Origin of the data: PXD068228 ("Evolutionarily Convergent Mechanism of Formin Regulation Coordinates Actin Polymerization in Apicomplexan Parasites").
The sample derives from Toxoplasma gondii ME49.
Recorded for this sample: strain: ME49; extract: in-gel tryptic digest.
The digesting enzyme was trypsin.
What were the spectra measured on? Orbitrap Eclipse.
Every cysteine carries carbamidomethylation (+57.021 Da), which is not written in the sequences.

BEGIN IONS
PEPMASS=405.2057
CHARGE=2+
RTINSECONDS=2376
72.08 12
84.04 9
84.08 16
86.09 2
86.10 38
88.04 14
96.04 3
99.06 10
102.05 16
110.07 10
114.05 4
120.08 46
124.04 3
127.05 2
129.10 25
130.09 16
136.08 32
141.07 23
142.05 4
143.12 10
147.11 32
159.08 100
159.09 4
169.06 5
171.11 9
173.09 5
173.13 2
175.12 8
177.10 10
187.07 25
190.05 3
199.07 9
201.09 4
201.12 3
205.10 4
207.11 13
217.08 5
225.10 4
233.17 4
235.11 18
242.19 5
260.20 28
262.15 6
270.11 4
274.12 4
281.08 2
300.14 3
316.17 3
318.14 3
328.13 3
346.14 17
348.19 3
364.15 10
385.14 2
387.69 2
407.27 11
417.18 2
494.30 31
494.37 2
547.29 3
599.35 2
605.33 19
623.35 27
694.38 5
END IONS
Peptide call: DAESFLK
Probability correct: 99%
Calculated mass: 808.3967 Da
Mass error: +0.2 ppm
Matched intensity: 73%
Cleavages seen: 6 of 6
Species: Toxoplasma gondii
Annotation: immonium E-H2O (84.04), immonium K-NH3 (84.08), immonium L/I (86.10), a1 (88.04), immonium E (102.05), immonium F (120.08), y1-H2O (129.10), y1-NH3 (130.09), y1 (147.11), a2 (159.08), b2-H2O (169.06), internal-AE-CO (173.09), b2 (187.07), internal-ES-H2O (199.07), internal-AE (201.09), internal-SF-CO (207.11), internal-ES (217.08), internal-SF (235.11), y2-H2O (242.19), y2 (260.20), internal-ESF-H2O (346.14), internal-SFL (348.19), internal-ESF (364.15), b4-H2O (385.14), y3 (407.27), y4 (494.30), y5-H2O (605.33), y5 (623.35), y6 (694.38)